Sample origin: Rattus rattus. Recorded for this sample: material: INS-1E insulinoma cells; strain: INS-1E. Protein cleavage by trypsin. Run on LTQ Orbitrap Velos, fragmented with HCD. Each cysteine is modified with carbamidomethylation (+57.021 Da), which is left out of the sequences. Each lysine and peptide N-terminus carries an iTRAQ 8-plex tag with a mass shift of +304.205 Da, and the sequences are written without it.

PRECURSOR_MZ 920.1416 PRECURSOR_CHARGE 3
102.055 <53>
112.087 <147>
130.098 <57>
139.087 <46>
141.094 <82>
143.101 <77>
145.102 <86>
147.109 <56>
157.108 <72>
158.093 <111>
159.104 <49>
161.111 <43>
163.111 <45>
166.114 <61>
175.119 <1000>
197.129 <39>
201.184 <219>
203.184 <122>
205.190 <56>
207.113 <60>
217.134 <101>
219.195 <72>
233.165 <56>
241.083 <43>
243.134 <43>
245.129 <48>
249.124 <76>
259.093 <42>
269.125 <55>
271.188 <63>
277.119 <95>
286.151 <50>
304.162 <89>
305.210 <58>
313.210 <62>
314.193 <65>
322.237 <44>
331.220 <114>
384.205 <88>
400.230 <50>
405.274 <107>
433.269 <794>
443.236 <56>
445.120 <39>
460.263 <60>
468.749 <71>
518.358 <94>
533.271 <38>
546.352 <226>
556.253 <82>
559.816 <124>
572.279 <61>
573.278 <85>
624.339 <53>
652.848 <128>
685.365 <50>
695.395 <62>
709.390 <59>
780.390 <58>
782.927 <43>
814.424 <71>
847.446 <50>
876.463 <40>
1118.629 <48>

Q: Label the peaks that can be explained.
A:
175.119 → y1 +R
331.220 → y2 +R
166.114 → y2++
460.263 → y3 +E
468.749 → y7++
533.271 → y8++ +E
433.269 → b1 +Q
546.352 → b2 +L
1118.629 → b7
559.816 → b7++
624.339 → b8++ +E
652.848 → b9++ +G
709.390 → b10++ +I
782.927 → b11++ +F
847.446 → b12++ +E
157.108 → y1-H2O
158.093 → y1-NH3
313.210 → y2-H2O
314.193 → y2-NH3
443.236 → y3-NH3
572.279 → y4-NH3
286.151 → y4-H2O++
685.365 → y5-NH3
405.274 → a1
518.358 → a2
217.134 → int. PF-CO
241.083 → int. EE-H2O
243.134 → int. IE
245.129 → int. PF
249.124 → int. FE-CO
259.093 → int. EE
277.119 → int. FE
573.278 → int. PFRGD
102.055 → Imm-E
112.087 → Imm-R-NH3
305.210 → tag ion

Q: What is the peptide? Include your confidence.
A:
1) QLPFRGDEGIFEESFIEERR - 0.99

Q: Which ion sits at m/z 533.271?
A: Ion: y8++. m/z: 533.271. Corresponds to the last 8 residues (ESFIEERR), charge 2+.